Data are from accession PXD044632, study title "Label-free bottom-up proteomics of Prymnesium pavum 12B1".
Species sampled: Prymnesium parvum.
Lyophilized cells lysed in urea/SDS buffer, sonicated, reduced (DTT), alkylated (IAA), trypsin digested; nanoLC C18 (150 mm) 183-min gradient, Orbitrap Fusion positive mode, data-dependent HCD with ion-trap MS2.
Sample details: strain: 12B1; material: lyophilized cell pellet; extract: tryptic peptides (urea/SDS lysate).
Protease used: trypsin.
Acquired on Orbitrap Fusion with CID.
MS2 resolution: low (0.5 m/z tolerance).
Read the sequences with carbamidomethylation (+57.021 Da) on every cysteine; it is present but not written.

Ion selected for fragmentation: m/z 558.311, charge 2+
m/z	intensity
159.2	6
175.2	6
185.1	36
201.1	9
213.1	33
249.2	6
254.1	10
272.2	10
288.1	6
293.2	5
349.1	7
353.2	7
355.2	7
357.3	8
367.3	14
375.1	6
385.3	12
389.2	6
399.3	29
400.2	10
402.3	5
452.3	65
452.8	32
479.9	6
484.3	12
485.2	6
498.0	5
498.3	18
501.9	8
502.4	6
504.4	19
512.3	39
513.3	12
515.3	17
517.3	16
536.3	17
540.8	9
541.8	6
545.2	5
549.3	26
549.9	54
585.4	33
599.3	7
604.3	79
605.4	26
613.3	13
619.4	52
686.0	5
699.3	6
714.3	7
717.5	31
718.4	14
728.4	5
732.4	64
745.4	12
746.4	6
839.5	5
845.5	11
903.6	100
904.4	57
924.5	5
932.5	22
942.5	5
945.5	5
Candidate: LVWLSDNLR - 99%
Mods: none | Theoretical neutral mass: 1114.6135 Da | Share of listed intensity explained: 55% | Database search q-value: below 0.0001 | Protein: PDZ domain-containing protein (AB1Y20_023416, A0AB34JG67) | Location: 424-432 | Protein's organism: Prymnesium parvum | Residues whose order the peaks leave open: none
Fragment annotation: 175.2 y1, 288.1 y2, 402.3 y3, 517.3 y4, 604.3 y5, 717.5 y6, 903.6 y7, 452.3 y7²⁺, 501.9 y8²⁺, 213.1 b2, 399.3 b3, 512.3 b4, 599.3 b5, 714.3 b6, 385.3 y3-NH3, 699.3 y6-H2O, 924.5 b8-NH3, 185.1 a2, 484.3 a4, 549.3 prec-H2O²⁺, 159.2 immonium W, 400.2 b3 isotope, 513.3 b4 isotope, 605.4 y5 isotope, 718.4 y6 isotope, 904.4 y7 isotope